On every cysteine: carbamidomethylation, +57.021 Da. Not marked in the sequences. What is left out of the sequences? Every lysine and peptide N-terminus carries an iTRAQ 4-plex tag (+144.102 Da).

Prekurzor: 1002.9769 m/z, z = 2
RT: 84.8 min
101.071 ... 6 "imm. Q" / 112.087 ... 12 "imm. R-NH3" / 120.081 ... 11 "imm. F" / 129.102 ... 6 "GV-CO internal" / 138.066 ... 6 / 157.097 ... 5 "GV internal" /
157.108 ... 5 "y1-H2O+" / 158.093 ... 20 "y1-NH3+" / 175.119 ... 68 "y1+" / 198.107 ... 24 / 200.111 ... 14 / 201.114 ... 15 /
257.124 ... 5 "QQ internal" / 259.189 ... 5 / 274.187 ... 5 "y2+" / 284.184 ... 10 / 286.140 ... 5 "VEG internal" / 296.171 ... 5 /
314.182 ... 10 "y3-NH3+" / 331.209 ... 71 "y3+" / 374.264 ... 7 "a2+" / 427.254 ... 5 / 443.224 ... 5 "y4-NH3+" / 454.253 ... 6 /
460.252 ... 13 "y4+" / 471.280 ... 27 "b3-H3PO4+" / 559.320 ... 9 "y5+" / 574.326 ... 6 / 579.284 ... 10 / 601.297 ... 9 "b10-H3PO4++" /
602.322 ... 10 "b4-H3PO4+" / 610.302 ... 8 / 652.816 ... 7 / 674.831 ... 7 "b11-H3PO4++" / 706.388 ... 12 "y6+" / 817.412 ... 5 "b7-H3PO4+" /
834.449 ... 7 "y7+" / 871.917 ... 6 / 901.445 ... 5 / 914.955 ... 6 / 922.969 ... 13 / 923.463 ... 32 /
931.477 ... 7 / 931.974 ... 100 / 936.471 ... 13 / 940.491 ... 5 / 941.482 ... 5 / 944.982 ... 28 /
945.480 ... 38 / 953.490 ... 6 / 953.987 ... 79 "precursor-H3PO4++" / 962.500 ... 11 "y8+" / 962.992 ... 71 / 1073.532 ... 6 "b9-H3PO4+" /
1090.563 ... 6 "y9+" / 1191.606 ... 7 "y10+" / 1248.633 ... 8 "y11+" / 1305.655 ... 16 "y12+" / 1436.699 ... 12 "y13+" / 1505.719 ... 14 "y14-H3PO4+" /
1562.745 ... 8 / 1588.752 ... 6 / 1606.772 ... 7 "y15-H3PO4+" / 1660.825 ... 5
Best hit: RTS[Phospho]MGGTQQQFVEGVR (0.95)
Formula: C77[13C]3H134N26[15N]O29PS
Monoisotopic mass: 2003.9370 Da
Matched intensity: 52%
Bonds covered: 13 of 15
Taxon: Mus musculus

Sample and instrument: The sample derives from Mus musculus. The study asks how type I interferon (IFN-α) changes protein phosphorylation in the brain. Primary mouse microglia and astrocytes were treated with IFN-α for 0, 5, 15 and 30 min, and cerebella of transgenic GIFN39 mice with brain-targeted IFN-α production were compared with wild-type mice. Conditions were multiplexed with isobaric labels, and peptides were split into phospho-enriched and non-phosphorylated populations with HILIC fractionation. Sample details: material: primary astrocytes; extract: singly phosphorylated peptides; fraction: 2. Protease: trypsin. Measurements were performed with Q Exactive as the instrument.